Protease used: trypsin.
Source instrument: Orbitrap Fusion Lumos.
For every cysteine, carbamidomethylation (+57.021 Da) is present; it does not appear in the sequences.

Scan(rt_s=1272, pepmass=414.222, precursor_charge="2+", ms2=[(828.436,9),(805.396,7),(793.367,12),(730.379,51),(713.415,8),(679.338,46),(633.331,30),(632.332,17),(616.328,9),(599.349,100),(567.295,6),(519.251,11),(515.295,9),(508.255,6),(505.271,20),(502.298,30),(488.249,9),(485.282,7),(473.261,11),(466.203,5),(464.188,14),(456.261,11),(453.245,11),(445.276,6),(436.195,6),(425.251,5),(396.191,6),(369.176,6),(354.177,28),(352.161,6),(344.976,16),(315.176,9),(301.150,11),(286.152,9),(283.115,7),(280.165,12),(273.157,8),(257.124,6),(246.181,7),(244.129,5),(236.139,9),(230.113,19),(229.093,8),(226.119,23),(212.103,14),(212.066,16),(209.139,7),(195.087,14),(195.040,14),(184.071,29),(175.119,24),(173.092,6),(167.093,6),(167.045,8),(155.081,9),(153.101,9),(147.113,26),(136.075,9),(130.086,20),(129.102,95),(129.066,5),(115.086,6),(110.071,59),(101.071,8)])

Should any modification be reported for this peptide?
No.

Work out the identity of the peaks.
101.071: imm Q; 129.102: y1-H2O; 130.086: y1-NH3; 147.113: y1; 212.066: b2-NH3; 226.119: int. PGA; 229.093: b2; 246.181: y2; 257.124: int. GAQ; 354.177: int. PGAQ; 436.195: b5-H2O; 445.276: y4; 453.245: int. PGAQV; 502.298: y5; 599.349: y6

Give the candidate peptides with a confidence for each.
NNPGAQVK 99%

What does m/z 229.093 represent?
The identity of the m/z 229.093 peak is b2: the first 2 residues (NN), charge 1+.

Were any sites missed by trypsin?
No missed sites.

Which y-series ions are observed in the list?
y1, y2, y4, y5 and y6.